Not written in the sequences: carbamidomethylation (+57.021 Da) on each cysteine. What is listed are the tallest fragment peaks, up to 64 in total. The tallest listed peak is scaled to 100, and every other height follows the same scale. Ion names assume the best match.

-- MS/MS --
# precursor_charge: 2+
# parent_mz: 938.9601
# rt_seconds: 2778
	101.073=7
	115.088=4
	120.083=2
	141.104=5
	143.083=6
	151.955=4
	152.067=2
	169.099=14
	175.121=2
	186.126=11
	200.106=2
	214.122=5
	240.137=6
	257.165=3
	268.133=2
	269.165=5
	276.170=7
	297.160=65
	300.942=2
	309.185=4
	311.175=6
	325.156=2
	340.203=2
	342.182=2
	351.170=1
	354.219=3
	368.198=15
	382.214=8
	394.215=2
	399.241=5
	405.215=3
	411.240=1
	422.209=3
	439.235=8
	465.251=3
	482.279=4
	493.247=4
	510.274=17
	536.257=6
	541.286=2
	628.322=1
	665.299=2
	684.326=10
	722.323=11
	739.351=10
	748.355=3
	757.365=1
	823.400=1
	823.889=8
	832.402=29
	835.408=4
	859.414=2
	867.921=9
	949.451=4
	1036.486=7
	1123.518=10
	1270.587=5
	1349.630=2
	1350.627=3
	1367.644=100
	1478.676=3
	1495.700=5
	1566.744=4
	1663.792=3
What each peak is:
175.121,y1
276.170,y2
405.215,y3
536.257,y4
665.299,y5
722.323,y6
835.408,y7
949.451,y8
1036.486,y9
1123.518,y10
1270.587,y11
1367.644,y12
684.326,y12++
1495.700,y13
748.355,y13++
1566.744,y14
1663.792,y15
832.402,y15++
867.921,y16++
143.083,b2
214.122,b3
311.175,b4
382.214,b5
510.274,b6
1349.630,y12-H2O
1350.627,y12-NH3
1478.676,y13-NH3
739.351,y13-H2O++
823.400,y15-H2O++
823.889,y15-NH3++
859.414,y16-NH3++
493.247,b6-NH3
115.088,a2
186.126,a3
354.219,a5
482.279,a6
141.104,internal AP-CO
169.099,internal AP
200.106,internal AQ
240.137,internal AAP
297.160,internal PAQ
368.198,internal APAQ
394.215,internal PAQP
541.286,internal PAQPF
101.073,imm Q
120.083,imm F
Candidate: AAAPAQPFSSNLGEMETR
P(correct): 0.99
Other candidates: none in contention
PTMs: none | Molecular formula: C79H125N23O28S | Calculated monoisotopic mass: 1875.8785 Da | Intensity explained: 89% | Backbone bonds with an ion: 16 of 17

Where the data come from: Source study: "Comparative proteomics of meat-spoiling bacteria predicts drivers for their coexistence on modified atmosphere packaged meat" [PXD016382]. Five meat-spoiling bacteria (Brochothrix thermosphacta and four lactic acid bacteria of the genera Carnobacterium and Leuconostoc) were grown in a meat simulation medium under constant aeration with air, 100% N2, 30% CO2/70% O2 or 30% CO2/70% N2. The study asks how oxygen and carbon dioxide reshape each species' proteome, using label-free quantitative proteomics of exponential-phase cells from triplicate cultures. Cleaved with trypsin. MS/MS on Q Exactive HF-X, fragmentation by HCD.